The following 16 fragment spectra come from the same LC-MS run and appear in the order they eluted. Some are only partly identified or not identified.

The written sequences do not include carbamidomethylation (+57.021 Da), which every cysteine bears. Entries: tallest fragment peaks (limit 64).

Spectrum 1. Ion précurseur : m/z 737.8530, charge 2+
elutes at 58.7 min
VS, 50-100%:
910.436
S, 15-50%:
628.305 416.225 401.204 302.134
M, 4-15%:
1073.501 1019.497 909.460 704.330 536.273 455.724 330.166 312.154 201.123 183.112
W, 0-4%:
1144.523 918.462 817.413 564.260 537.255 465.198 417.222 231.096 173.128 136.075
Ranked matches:
  LSEGGWNLTDPER selected as M+1 60%
Peak assignments: 173.128 = a2+ | 183.112 = b2-H2O+ | 201.123 = b2+ | 312.154 = b3-H2O+ | 330.166 = b3+ | 564.260 = y10-NH3++ | 1073.501 = b10+ | 1144.523 = y10+

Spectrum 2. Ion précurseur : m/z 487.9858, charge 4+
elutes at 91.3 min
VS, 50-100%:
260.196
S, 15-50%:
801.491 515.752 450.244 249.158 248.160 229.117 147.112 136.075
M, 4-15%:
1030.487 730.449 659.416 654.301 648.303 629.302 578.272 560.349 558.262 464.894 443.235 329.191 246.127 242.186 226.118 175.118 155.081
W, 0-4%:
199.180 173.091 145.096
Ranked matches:
  TKFMHCLPAFHNSETK selected as M+1 90%
Chemical formula: C86H130N24O24S2
Share of listed intensity explained: 22%
Bond coverage: 4 of 15
Peak assignments: 147.112 = y1+ | 248.160 = y2+ | 515.752 = y9++ | 578.272 = y5+ | 654.301 = internal PAFHNS | 1030.487 = y9+

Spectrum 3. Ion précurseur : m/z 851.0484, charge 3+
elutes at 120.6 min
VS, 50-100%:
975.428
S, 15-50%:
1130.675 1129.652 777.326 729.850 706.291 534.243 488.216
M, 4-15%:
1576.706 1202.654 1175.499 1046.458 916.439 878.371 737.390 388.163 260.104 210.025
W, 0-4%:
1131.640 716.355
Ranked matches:
  MQQLCPDKEFVEAPTAGN(deam)GAACR 90%
Chemical formula: C105H167N31O37S3
Share of listed intensity explained: 73%
Bond coverage: 9 of 22
Peak assignments: 260.104 = b2+ | 388.163 = b3+ | 488.216 = y10++ | 534.243 = y5+ | 706.291 = y7+ | 716.355 = internal PDKEFV | 777.326 = y8+ | 878.371 = y9+ | 975.428 = y10+ | 1046.458 = y11+ | 1175.499 = y12+ | 1576.706 = b13+

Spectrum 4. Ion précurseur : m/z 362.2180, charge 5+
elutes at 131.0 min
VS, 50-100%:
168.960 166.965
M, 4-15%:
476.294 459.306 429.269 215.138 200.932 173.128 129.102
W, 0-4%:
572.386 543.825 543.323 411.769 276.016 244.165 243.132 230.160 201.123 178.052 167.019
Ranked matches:
  VKVTGEQLEHLLGVRK selected as M+1 45%
  VKVASEQLEHLLGVRK selected as M+1 45%
The evidence is split between these peptides.
Peak assignments for the leading candidate: 129.102 = y1-H2O+ | 411.769 = y7++ | 459.306 = y4+ | 476.294 = y8++ | 572.386 = y5+

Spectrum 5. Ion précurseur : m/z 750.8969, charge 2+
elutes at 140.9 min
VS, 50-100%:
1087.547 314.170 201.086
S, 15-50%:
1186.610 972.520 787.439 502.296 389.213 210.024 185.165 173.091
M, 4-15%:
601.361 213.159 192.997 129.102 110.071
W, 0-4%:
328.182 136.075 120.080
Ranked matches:
  AELVDGQWVINGAK selected as M+1 98%
Chemical formula: C67H106N18O21
Share of listed intensity explained: 89%
Bond coverage: 8 of 13
Peak assignments: 129.102 = y1-H2O+ | 173.091 = a2+ | 185.165 = internal LV-CO | 201.086 = b2+ | 213.159 = internal LV | 314.170 = b3+ | 328.182 = internal LVD | 389.213 = y4+ | 502.296 = y5+ | 601.361 = y6+ | 787.439 = y7+ | 972.520 = y9+ | 1087.547 = y10+ | 1186.610 = y11+

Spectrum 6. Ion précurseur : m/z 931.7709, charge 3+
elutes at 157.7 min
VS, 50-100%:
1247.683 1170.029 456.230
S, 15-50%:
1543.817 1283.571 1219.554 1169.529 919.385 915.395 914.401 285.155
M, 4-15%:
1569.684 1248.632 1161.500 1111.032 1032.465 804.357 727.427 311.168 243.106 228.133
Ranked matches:
  INGAVGNYNAHLSAYSQ(deam)IDWEENAR 40%
  INGAVGNYNAHLSAYSQIDWEENAR selected as M+1 15%
  INGAVGN(deam)YNAHLSAYSQIDWEENAR 15%
  INGAVGNYN(deam)AHLSAYSQIDWEENAR 15%
Peak assignments for the leading candidate: 228.133 = b2+ | 243.106 = internal NGA | 285.155 = b3+ | 804.357 = y6+ | 919.385 = y7+ | 1032.465 = y8+ | 1161.500 = y9+ | 1170.029 = y20++ | 1219.554 = y21++ | 1283.571 = y23++ | 1569.684 = y13+

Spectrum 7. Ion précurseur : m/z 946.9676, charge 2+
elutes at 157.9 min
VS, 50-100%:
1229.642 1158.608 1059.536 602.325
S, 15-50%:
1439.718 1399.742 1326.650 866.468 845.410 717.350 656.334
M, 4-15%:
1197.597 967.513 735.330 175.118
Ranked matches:
  GYDSAGLAVLTQN(deam)GELQR 90%
Chemical formula: C80H129N23O30
Share of listed intensity explained: 73%
Bond coverage: 8 of 17
Peak assignments: 175.118 = y1+ | 602.325 = y5+ | 717.350 = y6+ | 735.330 = b8+ | 845.410 = y7+ | 1059.536 = y9+ | 1158.608 = y10+ | 1229.642 = y11+ | 1399.742 = y13+

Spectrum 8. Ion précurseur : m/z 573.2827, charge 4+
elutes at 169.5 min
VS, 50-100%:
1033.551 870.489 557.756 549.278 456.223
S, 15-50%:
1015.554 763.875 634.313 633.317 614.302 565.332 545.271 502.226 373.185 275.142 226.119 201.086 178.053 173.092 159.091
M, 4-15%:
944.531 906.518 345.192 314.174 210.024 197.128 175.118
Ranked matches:
  TSRDYAPWHIIEGVDPNYR selected as M+1 90%
Chemical formula: C103H149N29O31
Share of listed intensity explained: 37%
Bond coverage: 6 of 18
Peak assignments: 159.091 = imm. W | 175.118 = y1+ | 275.142 = y4++ | 345.192 = b3+ | 373.185 = y6-H2O++ | 549.278 = y4+ | 557.756 = b9++ | 614.302 = b10++ | 763.875 = b13++

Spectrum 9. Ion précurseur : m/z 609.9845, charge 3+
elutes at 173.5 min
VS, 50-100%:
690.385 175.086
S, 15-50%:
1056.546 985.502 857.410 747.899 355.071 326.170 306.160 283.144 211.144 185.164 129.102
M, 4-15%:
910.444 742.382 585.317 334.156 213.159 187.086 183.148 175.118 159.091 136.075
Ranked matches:
  FWDPLLAKDTN(-nh3)GALQR 50%
  FWDPLLAKDTNGALQ(-nh3)R 15%
The doubt is over which residue is modified.
Peak assignments for the leading candidate: 159.091 = imm. W | 175.118 = y1+ | 183.148 = internal PL-CO | 211.144 = internal PL | 306.160 = a2+ | 326.170 = internal DPL | 334.156 = b2+ | 585.317 = y11++ | 690.385 = y13++ | 742.382 = y7+ | 747.899 = y14++ | 857.410 = y8+ | 985.502 = y9+ | 1056.546 = y10+

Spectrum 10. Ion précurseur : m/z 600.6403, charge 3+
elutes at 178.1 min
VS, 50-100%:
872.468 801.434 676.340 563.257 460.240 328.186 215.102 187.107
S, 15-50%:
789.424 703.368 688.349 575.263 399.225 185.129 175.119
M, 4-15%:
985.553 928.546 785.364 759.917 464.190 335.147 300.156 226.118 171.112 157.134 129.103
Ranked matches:
  LGEADLADPQLLVECR selected as M+1 99%
Chemical formula: C76H127N21O27S
Share of listed intensity explained: 23%
Bond coverage: 9 of 15
Peak assignments: 171.112 = b2+ | 175.119 = y1+ | 300.156 = b3+ | 335.147 = y2+ | 464.190 = y3+ | 563.257 = y4+ | 676.340 = y5+ | 785.364 = b8+ | 789.424 = y6+

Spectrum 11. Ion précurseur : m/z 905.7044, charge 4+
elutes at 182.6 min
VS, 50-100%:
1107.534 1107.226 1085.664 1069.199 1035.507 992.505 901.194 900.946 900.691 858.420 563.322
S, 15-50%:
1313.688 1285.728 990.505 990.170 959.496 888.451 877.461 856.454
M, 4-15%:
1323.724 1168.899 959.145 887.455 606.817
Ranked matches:
  IGQNTEVTLHFALHLENGDTVDSTFDKAPATFK selected as M+3 55%
Peak assignments: 563.322 = y5+ | 606.817 = y11++ | 877.461 = y8+ | 900.691 = prec-NH3++++ | 900.946 = prec-NH3++++ iso1 | 901.194 = prec-NH3++++ iso2 | 959.145 = y26+++ | 959.496 = b17++

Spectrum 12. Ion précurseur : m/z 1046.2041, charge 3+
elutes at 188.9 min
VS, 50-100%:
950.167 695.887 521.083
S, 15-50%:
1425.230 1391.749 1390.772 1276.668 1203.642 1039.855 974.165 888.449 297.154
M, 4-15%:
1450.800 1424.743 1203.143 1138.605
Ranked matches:
  ESAPAQFEVNLHHVADPLKACDYAVLLK selected as M+1 40%
  ESAPAQFEVNLHHVADPIKACDYAVLLK selected as M+1 15%
Leucine and isoleucine cannot be told apart here.
Peak assignments for the leading candidate: 297.154 = internal PAQ | 695.887 = y12++ | 950.167 = y25+++ | 1039.855 = prec-H2O+++ | 1138.605 = y20++ | 1203.143 = y21++ | 1203.642 = y21++ iso1 | 1276.668 = y22++ | 1390.772 = y12+ | 1424.743 = y25++

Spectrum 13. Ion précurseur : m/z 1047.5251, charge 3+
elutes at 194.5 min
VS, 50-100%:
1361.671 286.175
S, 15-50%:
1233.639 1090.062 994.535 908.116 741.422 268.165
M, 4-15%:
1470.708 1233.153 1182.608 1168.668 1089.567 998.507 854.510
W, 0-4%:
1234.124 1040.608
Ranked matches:
  VVSMPCTSVFDAQDAAYKQSVLPVEVAAR selected as M+2 45%
  VVSMPCTSVFDAQDAAYKQSVLPLEVGAR selected as M+2 40%
The evidence is split between these peptides.
Peak assignments for the leading candidate: 268.165 = b3-H2O+ | 286.175 = b3+ | 741.422 = y7+ | 854.510 = y8+ | 1040.608 = y10+ | 1089.567 = y20++ | 1090.062 = y20++ iso1 | 1168.668 = y11+ | 1182.608 = y22++ | 1233.153 = y23++ | 1361.671 = y25++ | 1470.708 = y27++

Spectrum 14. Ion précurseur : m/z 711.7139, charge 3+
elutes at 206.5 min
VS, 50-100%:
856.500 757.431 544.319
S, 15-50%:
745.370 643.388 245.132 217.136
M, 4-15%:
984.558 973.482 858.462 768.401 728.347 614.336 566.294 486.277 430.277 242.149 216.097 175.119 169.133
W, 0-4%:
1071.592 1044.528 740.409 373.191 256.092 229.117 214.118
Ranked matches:
  LMLQQM(ox)IDASQVNVNGVVR selected as M+2 45%
  IMLQQM(ox)IDASQVNVNGVVR selected as M+2 45%
Leucine and isoleucine cannot be told apart here.
Peak assignments for the leading candidate: 175.119 = y1+ | 214.118 = internal VN | 216.097 = internal SQ | 217.136 = a2+ | 229.117 = internal ID | 242.149 = internal LQ | 245.132 = b2+ | 373.191 = internal MLQ | 430.277 = y4+ | 486.277 = b4+ | 544.319 = y5+ | 614.336 = b5+ | 643.388 = y6+ | 740.409 = y7-NH3+ | 757.431 = y7+ | 856.500 = y8+ | 984.558 = y9+ | 1071.592 = y10+

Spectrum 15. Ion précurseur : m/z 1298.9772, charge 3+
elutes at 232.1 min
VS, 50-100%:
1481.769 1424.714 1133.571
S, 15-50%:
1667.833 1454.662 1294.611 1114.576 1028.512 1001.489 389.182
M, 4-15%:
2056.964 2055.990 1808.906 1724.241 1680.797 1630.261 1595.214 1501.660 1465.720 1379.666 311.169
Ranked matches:
  LQNGSWYVVDKQVYGTPYQWGPNVLLYNTDTFK selected as M+1 50%
  LQN(deam)GSWYVVDKQVYGTPYQWGPNVLLYNTDTFK 10%
A deamidated peptide is hard to tell from a heavier isotope of the unmodified one.
Peak assignments for the leading candidate: 311.169 = internal PNV | 389.182 = internal PYQ | 1001.489 = y8+ | 1028.512 = y17++ | 1114.576 = y9+ | 1424.714 = y12+ | 1481.769 = y13+ | 1667.833 = y14+ | 1680.797 = b14+ | 2055.990 = y17+

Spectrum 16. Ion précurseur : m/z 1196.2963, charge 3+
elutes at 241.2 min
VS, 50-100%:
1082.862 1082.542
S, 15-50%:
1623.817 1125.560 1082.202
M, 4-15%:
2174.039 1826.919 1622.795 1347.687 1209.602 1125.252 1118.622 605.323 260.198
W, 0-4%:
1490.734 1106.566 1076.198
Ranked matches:
  VIKPGPVQMAGPTAVLQALSMSGGLDKFADESEIK selected as M+2 60%
Peak assignments: 260.198 = y2+ | 605.323 = y5+ | 1622.795 = y32++ | 1826.919 = y17+

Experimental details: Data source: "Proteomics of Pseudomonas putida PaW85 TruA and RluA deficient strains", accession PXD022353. The sample material stems from Pseudomonas putida KT2440. Experimental condition: strain: PaW85 (KT2440 isogenic); material: whole cells; genotype: wild type; medium: M9 glucose + casamino acids; time: mid-log phase. The enzyme used for digestion was trypsin. Spectra from LTQ Orbitrap XL.